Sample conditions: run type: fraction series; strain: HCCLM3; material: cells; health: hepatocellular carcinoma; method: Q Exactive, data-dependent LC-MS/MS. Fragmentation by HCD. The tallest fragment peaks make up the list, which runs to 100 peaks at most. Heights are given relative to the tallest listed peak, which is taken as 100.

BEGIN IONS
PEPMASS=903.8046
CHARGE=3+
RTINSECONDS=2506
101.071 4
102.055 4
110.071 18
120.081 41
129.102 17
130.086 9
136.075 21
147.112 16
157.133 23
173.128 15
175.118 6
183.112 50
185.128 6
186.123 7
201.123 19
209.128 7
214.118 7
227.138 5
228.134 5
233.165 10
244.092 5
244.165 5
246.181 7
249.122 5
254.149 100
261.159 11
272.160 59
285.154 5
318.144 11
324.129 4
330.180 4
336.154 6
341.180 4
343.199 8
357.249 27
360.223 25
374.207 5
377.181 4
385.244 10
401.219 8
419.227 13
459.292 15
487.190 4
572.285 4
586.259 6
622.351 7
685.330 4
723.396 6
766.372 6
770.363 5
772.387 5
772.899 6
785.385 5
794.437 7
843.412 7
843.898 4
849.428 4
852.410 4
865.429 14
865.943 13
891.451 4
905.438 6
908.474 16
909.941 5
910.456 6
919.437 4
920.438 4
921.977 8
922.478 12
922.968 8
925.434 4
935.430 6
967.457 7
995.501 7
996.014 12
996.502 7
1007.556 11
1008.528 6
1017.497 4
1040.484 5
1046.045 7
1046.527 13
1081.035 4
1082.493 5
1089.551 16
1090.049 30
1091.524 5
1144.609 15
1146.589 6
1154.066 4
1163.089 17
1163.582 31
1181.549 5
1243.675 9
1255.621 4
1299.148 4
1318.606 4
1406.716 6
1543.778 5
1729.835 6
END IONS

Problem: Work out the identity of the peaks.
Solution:
102.055 → immonium E
110.071 → immonium H
120.081 → immonium F
129.102 → y1-H2O
130.086 → y1-NH3
136.075 → immonium Y
147.112 → y1
157.133 → int(AI-CO)
173.128 → a2
183.112 → b2-H2O
185.128 → int(AI)
186.123 → int(VN-CO)
201.123 → b2
214.118 → int(VN)
233.165 → int(IF-CO)
244.165 → a3
246.181 → y2
249.122 → int(TF)
254.149 → b3-H2O
261.159 → int(IF)
272.160 → b3
285.154 → int(VNA)
318.144 → int(FST-H2O)
324.129 → int(GEH)
336.154 → int(FST)
343.199 → y3-NH3
357.249 → a4
360.223 → y3
377.181 → int(YVN)
385.244 → b4
419.227 → int(SAIF)
459.292 → y4
487.190 → int(GEHY)
622.351 → y5
723.396 → y6
794.437 → y7
865.429 → y15^2
891.451 → y8-NH3
908.474 → y8
921.977 → y16^2
922.478 → y16^2 iso1
995.501 → y17^2
1007.556 → y9
1046.045 → y18^2
1081.035 → y19-NH3^2
1089.551 → y19^2
1090.049 → y19^2 iso1
1144.609 → y10
1154.066 → y20-H2O^2
1163.089 → y20^2
1163.582 → y20^2 iso1
1243.675 → y11
1543.778 → y13
1729.835 → y15

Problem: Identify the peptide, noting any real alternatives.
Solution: ISAIFSTFIGEHYVHVNATYVNVK
Posterior probability: 99%